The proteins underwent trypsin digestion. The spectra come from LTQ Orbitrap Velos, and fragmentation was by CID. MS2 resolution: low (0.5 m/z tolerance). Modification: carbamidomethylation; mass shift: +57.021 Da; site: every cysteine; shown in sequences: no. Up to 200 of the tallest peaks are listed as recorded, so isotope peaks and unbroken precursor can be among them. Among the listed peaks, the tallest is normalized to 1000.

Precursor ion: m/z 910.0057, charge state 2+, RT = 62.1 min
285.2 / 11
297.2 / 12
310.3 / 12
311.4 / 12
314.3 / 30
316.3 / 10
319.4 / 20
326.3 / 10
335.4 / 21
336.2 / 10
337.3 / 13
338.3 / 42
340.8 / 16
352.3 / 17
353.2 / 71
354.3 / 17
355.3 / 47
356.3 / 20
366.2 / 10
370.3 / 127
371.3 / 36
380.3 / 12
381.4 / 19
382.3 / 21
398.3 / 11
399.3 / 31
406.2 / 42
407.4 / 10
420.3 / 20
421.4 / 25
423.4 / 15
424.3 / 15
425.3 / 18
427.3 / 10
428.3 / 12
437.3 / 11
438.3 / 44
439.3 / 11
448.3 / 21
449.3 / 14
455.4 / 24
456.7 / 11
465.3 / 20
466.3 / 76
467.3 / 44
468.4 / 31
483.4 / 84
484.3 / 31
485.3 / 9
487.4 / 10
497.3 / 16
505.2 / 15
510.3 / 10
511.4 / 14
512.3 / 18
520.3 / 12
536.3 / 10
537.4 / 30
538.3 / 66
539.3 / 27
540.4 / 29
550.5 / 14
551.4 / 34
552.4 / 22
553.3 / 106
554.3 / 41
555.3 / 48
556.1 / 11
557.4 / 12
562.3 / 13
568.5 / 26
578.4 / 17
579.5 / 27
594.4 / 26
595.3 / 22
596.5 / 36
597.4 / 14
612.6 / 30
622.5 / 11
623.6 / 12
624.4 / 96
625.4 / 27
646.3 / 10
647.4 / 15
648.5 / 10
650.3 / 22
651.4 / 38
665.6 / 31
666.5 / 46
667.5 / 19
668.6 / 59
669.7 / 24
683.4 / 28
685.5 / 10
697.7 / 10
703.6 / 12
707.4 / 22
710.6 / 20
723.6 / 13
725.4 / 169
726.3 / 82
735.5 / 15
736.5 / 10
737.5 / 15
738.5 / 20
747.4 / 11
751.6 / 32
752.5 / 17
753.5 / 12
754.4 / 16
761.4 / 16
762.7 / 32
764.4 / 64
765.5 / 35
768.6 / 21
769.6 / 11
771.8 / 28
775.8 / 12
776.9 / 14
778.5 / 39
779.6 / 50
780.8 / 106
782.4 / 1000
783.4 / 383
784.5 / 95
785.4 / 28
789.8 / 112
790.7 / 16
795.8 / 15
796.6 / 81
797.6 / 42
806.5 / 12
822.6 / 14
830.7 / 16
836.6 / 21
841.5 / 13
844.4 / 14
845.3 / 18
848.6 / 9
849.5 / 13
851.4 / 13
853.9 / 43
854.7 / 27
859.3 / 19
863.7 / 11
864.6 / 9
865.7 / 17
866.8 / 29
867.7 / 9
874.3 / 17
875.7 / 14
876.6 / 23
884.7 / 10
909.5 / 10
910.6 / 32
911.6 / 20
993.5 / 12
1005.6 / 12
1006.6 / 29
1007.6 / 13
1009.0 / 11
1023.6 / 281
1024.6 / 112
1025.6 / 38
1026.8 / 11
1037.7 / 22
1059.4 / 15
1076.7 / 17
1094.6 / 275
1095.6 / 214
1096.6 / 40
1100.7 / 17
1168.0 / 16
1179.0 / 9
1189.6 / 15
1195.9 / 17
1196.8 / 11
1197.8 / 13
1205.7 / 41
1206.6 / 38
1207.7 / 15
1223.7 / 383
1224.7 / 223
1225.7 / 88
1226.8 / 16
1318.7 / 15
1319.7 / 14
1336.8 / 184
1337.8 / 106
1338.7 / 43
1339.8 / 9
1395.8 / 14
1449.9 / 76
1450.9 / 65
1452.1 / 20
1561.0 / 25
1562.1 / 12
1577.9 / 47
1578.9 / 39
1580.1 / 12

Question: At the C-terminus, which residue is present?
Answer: Residue: arginine (R).

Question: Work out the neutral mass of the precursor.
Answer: Mass (neutral) 1817.997 Da, computed as (m/z − 1.00728) × 2.

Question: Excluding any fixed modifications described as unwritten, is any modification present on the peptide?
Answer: No, none to report.

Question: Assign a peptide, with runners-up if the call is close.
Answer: LQQLIEALKGTAFSSGR
Certainty: 99%

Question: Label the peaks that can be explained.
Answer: 353.2 b3-NH3 | 354.3 b3-NH3 M+1 | 370.3 b3 | 371.3 b3 M+1 | 406.2 y4 | 407.4 y4 M+1 | 455.4 a4 | 465.3 b4-H2O | 466.3 b4-NH3 | 483.4 b4 | 484.3 b4 M+1 | 553.3 y5 | 554.3 y5 M+1 | 568.5 a5 | 579.5 b5-NH3 | 596.5 b5 | 597.4 b5 M+1 | 624.4 y6 | 625.4 y6 M+1 | 725.4 y7 or b6 | 764.4 y8-H2O | 765.5 y8-H2O M+1 | 768.6 a7 | 778.5 b7-H2O | 779.6 b7-NH3 | 782.4 y8 | 783.4 y8 M+1 | 789.8 y15++ | 796.6 b7 | 797.6 b7 M+1 | 1006.6 y10-NH3 | 1007.6 y10-NH3 M+1 | 1023.6 y10 | 1024.6 y10 M+1 | 1037.7 b9 | 1094.6 y11 | 1095.6 y11 M+1 | 1205.7 y12-H2O | 1223.7 y12 | 1224.7 y12 M+1 | 1336.8 y13 | 1337.8 y13 M+1 | 1449.9 y14 | 1450.9 y14 M+1 | 1577.9 y15 | 1578.9 y15 M+1